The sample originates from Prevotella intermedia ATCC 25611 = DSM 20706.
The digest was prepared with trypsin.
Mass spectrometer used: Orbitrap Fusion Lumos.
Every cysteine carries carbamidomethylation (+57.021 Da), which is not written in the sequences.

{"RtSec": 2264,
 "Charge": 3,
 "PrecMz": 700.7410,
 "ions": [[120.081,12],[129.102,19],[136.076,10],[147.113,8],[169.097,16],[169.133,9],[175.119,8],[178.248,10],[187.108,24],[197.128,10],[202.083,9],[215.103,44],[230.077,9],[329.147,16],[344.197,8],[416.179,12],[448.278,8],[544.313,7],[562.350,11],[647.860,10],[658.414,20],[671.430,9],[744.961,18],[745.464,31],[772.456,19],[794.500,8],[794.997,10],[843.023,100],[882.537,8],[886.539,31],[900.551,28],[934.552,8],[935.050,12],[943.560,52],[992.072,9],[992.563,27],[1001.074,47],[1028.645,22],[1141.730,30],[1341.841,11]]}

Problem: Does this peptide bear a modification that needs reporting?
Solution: No reportable modification.

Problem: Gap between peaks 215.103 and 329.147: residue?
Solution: The match is asparagine (N): gap 114.044, residue mass 114.043.

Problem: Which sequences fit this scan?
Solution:
- VDNSPVFTVIKKNPITSIK, probability 0.99

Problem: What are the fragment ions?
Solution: 120.081 = Imm-F | 129.102 = y1-H2O | 147.113 = y1 | 169.133 = int. PV-CO | 187.108 = a2 | 197.128 = int. PV | 202.083 = int. NS | 215.103 = b2 | 230.077 = int. DN | 329.147 = b3 | 344.197 = int. PVF | 416.179 = b4 | 448.278 = y4 | 544.313 = int. PVFTV | 658.414 = y6 | 671.430 = y12++ | 744.961 = y13++ | 745.464 = y13++ 13C | 772.456 = y7 | 794.500 = y14++ | 794.997 = y14++ 13C | 843.023 = y15++ | 882.537 = y8-H2O | 886.539 = y16++ | 900.551 = y8 | 934.552 = y17-H2O++ | 935.050 = y17-NH3++ | 943.560 = y17++ | 992.072 = y18-H2O++ | 992.563 = y18-NH3++ | 1001.074 = y18++ | 1028.645 = y9 | 1141.730 = y10 | 1341.841 = y12